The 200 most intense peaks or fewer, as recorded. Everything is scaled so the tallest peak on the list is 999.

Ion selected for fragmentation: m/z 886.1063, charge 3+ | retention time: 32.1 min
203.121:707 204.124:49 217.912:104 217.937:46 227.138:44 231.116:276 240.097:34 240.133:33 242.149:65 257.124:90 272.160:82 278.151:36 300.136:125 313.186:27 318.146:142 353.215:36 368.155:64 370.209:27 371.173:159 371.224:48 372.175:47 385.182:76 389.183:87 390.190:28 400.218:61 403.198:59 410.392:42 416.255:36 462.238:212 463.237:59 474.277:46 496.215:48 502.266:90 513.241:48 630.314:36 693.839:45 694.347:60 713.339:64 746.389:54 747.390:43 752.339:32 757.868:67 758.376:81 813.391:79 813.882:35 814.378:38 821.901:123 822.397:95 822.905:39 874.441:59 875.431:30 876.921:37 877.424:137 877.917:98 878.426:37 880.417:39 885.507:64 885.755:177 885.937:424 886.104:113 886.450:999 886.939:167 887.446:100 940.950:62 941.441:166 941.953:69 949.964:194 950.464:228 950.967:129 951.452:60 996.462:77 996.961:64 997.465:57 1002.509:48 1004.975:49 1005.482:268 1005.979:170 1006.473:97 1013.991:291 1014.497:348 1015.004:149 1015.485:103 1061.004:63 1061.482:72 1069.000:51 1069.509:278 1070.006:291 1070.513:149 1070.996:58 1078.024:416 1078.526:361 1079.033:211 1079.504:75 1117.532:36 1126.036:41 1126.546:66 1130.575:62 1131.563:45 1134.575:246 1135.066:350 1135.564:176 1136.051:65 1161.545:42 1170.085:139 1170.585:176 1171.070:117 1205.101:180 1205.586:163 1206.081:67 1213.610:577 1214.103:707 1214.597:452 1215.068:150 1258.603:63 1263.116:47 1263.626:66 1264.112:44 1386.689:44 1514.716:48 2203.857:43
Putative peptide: MVSALQQQQQQQQQQQRQPSMK, probability 0.99
Chemical formula: C107H182N38O37S2
Explained intensity: 68%
Bonds covered: 17 of 21
From protein: Trinucleotide repeat-containing gene 6B protein (Tnrc6b, Q8BKI2)
Location: 1290-1311
Taxon: Mus musculus
Observed mass: 2655.297 Da
What each peak is:
mz,ion
1214.10,y20++ isotope
203.12,a2+
1213.61,y20++
1214.60,y20++ 2nd isotope
1078.02,y17++
1078.53,y17++ isotope
1014.50,y16++ isotope
1070.01,y17-NH3++ isotope
1013.99,y16++
1069.51,y17-NH3++
231.12,b2+
1005.48,y16-NH3++
1134.58,y18++
950.46,y15++ isotope
462.24,y4+
1079.03,y17++ 2nd isotope
949.96,y15++
1205.10,y20-NH3++
1170.59,y19++ isotope
1005.98,y16-NH3++ isotope
941.44,y15-NH3++
371.17,b4-H2O+
1070.51,y17-NH3++ 2nd isotope
1015.00,y16++ 2nd isotope
318.15,b3+
1170.09,y19++
877.42,y14-NH3++
950.97,y15++ 2nd isotope
300.14,b3-H2O+
821.90,y13++
886.10,precursor+++
1006.47,y16-NH3++ 2nd isotope
822.40,y13++ isotope
257.12,internal-QQ
502.27,b5+
389.18,b4+
272.16,internal-SAL
758.38,b7+
813.39,y13-NH3++
385.18,internal-QQQ
757.87,y12++
1126.55,y18-NH3++ isotope
1263.63,y21++ isotope
242.15,internal-LQ
1258.60,y10+
940.95,y15-H2O++
1130.58,y9+
400.22,internal-SALQ
874.44,y7+
463.24,y4+ isotope
746.39,y6+
1069.00,y17-H2O++
1004.98,y16-H2O++
204.12,a2+ isotope
1514.72,y12+
371.22,internal-VSAL
1002.51,y8+
513.24,internal-QQQQ
1263.12,y21++
372.18,b4-H2O+ isotope
693.84,y11++
1386.69,y11+
747.39,y6+ isotope
1161.55,y19-NH3++
1126.04,y18-NH3++
822.91,y13++ 2nd isotope
880.42,precursor-NH3+++
876.92,y14-H2O++
278.15,y2+
630.31,b6+
390.19,b4+ isotope
370.21,internal-LQQ
313.19,internal-ALQ

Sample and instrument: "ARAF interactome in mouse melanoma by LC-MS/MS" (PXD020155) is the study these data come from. This sample is of Mus musculus origin. Experimental condition: strain: NRAS-mutated mouse melanoma cells; material: cultured melanoma cells; medium: HAM F-12 with 10% fetal bovine serum; extract: anti-ARAF immunoprecipitation, on-bead tryptic digest. Digest: trypsin. Note that the data were acquired on Q Exactive HF-X with HCD fragmentation.